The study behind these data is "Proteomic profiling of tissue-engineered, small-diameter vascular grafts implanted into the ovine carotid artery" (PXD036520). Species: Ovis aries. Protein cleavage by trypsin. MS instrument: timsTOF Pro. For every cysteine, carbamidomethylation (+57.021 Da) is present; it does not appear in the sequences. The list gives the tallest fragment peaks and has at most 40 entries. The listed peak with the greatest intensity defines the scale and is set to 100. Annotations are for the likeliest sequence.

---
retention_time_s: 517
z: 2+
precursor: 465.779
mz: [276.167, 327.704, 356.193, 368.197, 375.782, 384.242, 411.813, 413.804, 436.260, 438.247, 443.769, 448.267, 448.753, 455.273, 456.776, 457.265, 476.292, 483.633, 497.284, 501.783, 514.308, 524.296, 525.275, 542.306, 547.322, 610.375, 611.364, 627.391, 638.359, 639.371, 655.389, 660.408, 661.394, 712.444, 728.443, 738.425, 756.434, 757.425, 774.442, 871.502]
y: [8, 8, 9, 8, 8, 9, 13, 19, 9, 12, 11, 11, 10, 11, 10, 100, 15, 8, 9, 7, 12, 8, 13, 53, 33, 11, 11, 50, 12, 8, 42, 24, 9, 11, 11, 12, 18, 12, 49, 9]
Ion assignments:
mz,ion
276.167,y(2)
384.242,b(3)
438.247,b(4)-NH3
455.273,b(4)
456.776,parent-H2O^2
457.265,parent-NH3^2
476.292,y(4)
514.308,a(5)
524.296,b(5)-H2O
525.275,b(5)-NH3
542.306,b(5)
547.322,y(5)
627.391,a(6)
638.359,b(6)-NH3
655.389,b(6)
660.408,y(6)
728.443,a(7)
738.425,b(7)-H2O
756.434,b(7)
757.425,y(7)-NH3
774.442,y(7)
Hits:
#1 RNLASITR (confidence 95%)
Mods: none | Calculated mass: 929.5407 Da | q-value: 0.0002 | Precursor neutral mass: 929.543 Da